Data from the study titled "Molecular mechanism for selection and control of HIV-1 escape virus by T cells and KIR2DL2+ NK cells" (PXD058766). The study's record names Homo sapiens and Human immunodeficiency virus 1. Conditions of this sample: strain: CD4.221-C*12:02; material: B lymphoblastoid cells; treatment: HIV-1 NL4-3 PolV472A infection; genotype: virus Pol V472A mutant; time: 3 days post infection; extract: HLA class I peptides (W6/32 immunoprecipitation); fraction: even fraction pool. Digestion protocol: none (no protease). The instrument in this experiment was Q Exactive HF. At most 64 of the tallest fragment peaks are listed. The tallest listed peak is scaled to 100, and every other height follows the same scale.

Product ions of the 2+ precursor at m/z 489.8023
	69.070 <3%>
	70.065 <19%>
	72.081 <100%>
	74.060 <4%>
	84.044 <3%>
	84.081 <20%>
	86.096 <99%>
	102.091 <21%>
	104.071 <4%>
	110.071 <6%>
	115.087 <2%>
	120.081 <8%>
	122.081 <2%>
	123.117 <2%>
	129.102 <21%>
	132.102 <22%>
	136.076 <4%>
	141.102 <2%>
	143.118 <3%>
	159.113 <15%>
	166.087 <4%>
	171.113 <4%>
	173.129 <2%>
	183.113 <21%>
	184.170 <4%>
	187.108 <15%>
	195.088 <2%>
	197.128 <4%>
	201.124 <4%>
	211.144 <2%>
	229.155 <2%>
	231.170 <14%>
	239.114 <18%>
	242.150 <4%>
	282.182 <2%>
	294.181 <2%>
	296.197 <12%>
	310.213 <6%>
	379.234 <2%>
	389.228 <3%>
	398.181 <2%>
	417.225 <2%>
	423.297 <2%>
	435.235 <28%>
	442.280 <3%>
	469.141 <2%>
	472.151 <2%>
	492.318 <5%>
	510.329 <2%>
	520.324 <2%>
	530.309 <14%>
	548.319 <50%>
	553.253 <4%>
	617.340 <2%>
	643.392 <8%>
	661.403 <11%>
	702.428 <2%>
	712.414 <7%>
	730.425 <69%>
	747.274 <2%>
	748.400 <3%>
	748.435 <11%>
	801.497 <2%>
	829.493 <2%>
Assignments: 132.102 y1 +L, 231.170 y2 +V, 239.114 b2 +HT, 435.235 b4 +PV, 548.319 b5 +I, 661.403 b6 +I, 748.435 b7 +S, 417.225 b4-H2O, 530.309 b5-H2O, 643.392 b6-H2O, 730.425 b7-H2O, 829.493 b8-H2O, 520.324 a5, 159.113 int SV-CO, 173.129 int IS-CO, 183.113 int IS-H2O, 187.108 int SV, 197.128 int PV, 201.124 int IS, 310.213 int PVI, 423.297 int PVII, 510.329 int PVIIS, 70.065 imm. P, 72.081 imm. V, 74.060 imm. T, 86.096 imm. L/I, 110.071 imm. H
Peptide: HTPVIISVL
Confidence in the match: very high
Chemical formula: C46H79N11O12
Share of listed intensity explained: 76%
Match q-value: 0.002
Organism: Homo sapiens